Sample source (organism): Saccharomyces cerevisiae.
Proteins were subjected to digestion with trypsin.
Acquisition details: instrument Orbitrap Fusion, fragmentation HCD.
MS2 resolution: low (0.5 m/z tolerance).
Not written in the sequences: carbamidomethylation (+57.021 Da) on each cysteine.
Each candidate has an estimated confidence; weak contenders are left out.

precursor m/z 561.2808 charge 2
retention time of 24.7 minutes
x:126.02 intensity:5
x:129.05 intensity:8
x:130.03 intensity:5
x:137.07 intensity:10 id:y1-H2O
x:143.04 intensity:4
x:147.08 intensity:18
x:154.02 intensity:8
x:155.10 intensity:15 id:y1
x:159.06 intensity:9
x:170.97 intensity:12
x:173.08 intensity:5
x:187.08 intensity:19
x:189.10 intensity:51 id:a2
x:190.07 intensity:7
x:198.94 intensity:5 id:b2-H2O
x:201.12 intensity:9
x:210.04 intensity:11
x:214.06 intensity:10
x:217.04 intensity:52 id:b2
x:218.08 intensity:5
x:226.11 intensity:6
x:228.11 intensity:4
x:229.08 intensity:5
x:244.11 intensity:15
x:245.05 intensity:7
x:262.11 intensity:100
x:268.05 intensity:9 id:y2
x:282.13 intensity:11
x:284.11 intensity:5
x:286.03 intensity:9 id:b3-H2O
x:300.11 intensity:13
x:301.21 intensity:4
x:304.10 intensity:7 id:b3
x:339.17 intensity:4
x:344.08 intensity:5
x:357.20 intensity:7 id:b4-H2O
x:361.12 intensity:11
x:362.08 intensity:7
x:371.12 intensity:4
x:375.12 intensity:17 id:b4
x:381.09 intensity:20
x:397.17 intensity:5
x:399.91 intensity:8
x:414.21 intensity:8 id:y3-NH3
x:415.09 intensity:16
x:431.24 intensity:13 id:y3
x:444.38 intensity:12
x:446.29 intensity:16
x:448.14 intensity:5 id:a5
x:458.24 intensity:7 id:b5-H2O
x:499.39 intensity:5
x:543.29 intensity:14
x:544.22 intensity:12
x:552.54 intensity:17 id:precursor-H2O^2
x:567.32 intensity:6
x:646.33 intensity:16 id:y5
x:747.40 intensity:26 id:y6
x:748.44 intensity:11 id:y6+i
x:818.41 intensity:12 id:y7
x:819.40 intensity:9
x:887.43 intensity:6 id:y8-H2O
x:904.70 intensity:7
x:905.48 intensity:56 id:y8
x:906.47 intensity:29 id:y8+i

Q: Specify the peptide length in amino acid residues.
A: The peptide is 10 residues long.

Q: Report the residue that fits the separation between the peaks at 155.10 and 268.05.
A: Gap: 112.95 | Match: leucine or isoleucine (L/I) | Residue mass: 113.08

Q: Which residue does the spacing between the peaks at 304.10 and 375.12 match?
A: The difference is 71.02, which corresponds to alanine (A), residue mass 71.04.

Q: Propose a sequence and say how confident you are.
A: SESATSQYLK[Label:13C(6)15N(2)] - 99%